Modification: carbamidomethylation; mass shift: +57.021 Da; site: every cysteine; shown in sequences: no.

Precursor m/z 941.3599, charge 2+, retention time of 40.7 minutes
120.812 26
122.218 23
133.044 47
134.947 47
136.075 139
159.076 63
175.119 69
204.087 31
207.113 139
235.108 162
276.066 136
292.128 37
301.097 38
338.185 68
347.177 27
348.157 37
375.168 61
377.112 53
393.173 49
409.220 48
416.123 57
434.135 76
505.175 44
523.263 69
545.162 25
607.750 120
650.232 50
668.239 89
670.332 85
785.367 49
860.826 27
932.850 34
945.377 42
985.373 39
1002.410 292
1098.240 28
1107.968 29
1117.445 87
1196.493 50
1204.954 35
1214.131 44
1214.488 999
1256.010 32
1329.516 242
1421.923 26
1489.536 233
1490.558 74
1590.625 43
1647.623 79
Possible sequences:
  YAGTCDPDGCDFNAYR - confident
Chemical formula: C78H108N22O29S2
Mass error: -2.2 ppm
Explained intensity: 85%
Backbone bonds with an ion: 14 of 15
Protein's organism: Aspergillus oryzae
Order taken from the database: Y1-A2
Assignments: 1214.488 (y_10) | 1002.410 (y_8) | 1329.516 (y_11) | 1489.536 (y_12) | 235.108 (b_2) | 207.113 (a_2) | 136.075 (Imm-Y) | 276.066 (internal CD) | 607.750 (y_10++) | 668.239 (b_6) | 1117.445 (y_9) | 670.332 (y_5) | 1647.623 (y_14) | 434.135 (internal GTCD) | 523.263 (y_4) | 175.119 (y_1) | 338.185 (y_2) | 159.076 (internal GT) | 375.168 (b_4-H2O) | 377.112 (internal TCD) | 650.232 (b_6-H2O) | 1196.493 (y_10-H2O) | 785.367 (y_6) | 393.173 (b_4) | 409.220 (y_3) | 133.044 (Imm-C(cam)) | 1590.625 (y_13) | 945.377 (y_7) | 985.373 (y_8-NH3) | 292.128 (b_3) | 932.850 (precursor-NH3++)

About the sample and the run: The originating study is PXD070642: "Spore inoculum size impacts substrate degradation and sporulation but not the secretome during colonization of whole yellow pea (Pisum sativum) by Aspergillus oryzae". Organisms in this study: Lathyrus oleraceus and Aspergillus oryzae RIB40. Recorded for this sample: material: aqueous extract of colonized pea; time: 7 days; medium: whole yellow pea (solid-state fermentation). Digestion: trypsin. The measurements were made on Orbitrap Exploris 480.